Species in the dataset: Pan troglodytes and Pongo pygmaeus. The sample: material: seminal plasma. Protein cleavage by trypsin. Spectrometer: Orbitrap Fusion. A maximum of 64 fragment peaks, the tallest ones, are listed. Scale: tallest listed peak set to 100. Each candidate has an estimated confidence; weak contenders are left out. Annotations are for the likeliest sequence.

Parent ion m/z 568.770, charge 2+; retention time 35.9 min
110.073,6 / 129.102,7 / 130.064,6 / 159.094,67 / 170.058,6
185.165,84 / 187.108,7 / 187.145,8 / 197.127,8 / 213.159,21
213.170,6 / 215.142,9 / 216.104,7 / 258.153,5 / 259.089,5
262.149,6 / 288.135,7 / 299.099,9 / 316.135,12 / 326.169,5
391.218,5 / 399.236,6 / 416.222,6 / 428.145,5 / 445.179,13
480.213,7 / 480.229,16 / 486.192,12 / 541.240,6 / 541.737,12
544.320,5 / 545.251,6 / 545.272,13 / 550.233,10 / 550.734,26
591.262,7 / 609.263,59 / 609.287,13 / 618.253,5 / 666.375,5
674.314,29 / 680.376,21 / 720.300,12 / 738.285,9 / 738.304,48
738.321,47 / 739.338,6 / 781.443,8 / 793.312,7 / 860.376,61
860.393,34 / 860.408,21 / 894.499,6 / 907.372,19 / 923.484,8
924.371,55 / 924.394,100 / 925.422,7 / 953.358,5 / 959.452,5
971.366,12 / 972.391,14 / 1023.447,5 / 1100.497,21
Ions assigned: y2 at 262.149 | y5 at 609.263 | y6 at 738.304 | y8 at 1023.447 | b2 at 213.159 | b3 at 399.236 | y4-CH4SO at 416.222 | y6-H2O at 720.300 | y8-CH4SO at 959.452 | a2 at 185.165 | internal EE at 259.089 | W immonium at 159.094
Best candidate: LVWEEAM(ox)SR, probability 0.99
Molecular formula: C49H77N13O16S; Share of listed intensity explained: 30%; Stretches of unproven order: E5-M7, S8-R9